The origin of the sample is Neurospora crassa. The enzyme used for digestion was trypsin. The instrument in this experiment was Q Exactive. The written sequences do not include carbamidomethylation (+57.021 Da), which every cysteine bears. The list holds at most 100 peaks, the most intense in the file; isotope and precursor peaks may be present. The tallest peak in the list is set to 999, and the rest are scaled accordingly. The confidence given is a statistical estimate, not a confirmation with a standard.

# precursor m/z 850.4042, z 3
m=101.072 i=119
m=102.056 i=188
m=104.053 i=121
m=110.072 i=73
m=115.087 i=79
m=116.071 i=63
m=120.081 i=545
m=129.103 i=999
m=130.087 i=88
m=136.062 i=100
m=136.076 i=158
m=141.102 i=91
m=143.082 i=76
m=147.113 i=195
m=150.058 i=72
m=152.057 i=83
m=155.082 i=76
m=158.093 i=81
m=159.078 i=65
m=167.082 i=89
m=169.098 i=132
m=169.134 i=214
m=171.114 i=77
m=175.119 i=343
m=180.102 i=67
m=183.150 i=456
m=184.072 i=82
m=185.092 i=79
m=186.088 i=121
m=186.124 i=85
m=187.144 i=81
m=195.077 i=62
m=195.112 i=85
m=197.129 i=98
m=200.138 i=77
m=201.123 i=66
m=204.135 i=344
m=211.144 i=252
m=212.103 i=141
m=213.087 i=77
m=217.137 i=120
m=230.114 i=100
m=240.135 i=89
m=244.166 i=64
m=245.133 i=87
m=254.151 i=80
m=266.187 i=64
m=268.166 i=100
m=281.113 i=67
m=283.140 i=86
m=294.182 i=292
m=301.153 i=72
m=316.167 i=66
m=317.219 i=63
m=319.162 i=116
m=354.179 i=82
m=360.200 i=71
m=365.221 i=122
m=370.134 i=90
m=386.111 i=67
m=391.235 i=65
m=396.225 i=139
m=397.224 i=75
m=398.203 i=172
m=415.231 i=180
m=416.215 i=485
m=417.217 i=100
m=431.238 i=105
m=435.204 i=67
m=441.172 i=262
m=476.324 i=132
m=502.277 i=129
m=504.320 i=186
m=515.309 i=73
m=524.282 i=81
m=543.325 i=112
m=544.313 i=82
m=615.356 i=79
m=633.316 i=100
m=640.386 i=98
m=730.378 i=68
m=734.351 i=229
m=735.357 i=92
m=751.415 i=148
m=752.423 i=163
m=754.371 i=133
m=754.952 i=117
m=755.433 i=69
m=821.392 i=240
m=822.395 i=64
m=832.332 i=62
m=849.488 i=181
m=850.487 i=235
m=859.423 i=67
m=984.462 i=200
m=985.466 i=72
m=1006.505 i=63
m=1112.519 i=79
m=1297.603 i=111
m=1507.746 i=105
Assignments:
175.119 y1
360.200 y3
431.238 y4
502.277 y5
633.316 y6
821.392 y8
984.462 y9
1112.519 y10
1297.603 y12
1507.746 y14
754.371 y14(2+)
186.088 b2
832.332 b8
370.134 b4-98
441.172 b5-98
158.093 a2
268.166 int(PLG)
294.182 int(PPV)
365.221 int(APPV)
391.235 int(PPVP)
396.225 int(PLGQ)
504.320 int(PPVPI)
524.282 int(PLGQQ)
101.072 Imm-Q
104.053 Imm-M
136.076 Imm-Y
822.395 y8 13C
985.466 y9 13C
Top candidate: ANS[+79.9663]DAPPVPIPLGQQYSTMAAANR 0.99
PTMs: phosphorylation on S3
Precursor mass error: +5.0 ppm
Bonds covered: 12 of 23
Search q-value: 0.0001
Taxon: Neurospora crassa
Observed mass: 2548.191 Da
Stretches of unproven order: A1-N2, S3-V8, P9-I10, P11-L12, G13-Q14, S17-T18, A22-N23